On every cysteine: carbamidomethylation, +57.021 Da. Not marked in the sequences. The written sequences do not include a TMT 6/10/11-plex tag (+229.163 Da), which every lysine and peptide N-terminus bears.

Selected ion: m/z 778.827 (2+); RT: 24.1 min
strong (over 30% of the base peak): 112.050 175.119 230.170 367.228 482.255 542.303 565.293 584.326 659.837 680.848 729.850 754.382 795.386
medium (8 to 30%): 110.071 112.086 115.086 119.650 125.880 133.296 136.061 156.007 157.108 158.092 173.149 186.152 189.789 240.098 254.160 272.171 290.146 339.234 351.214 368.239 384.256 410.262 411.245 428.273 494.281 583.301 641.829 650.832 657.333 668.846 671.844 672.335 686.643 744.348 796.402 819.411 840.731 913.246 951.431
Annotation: 175.119 [y1 +R], 428.273 [y3 +PR], 367.228 [b1 +H], 482.255 [b2 +D], 157.108 [y1-H2O], 158.092 [y1-NH3], 410.262 [y3-H2O], 411.245 [y3-NH3], 584.326 [y5-H3PO4], 796.402 [y7-H3PO4], 565.293 [b3-H3PO4], 339.234 [a1], 729.850 [parent-H3PO4²⁺], 110.071 [imm. H], 112.086 [imm. R-NH3], 230.170 [cleaved tag]
Sequence: HDT[Phospho]PDSS[Phospho]PRR 85%; else HDTPDS[Phospho]S[Phospho]PRR 5%
Same sequence; the site is what is uncertain.
Modifications: phosphorylation on T3 and phosphorylation on S7 | Formula: C54[13C]4H96N19[15N]O26P2 | Monoisotopic mass: 1555.6384 Da | Protein's organism: Homo sapiens

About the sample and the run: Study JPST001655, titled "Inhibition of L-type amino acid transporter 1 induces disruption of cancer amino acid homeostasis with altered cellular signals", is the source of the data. Species sampled: Homo sapiens. Phosphoproteomics of three human biliary tract cancer cell lines treated briefly with the LAT1 inhibitor JPH203 versus untreated controls. Cells were treated for 15 or 30 minutes to find immediate phosphorylation signaling changes. The sample: material: biliary tract cancer cells; strain: KKU-100; time: 15 min; extract: Fe(III)-IMAC phosphopeptide enrichment. The proteins had been digested by trypsin. Data acquired on Q Exactive.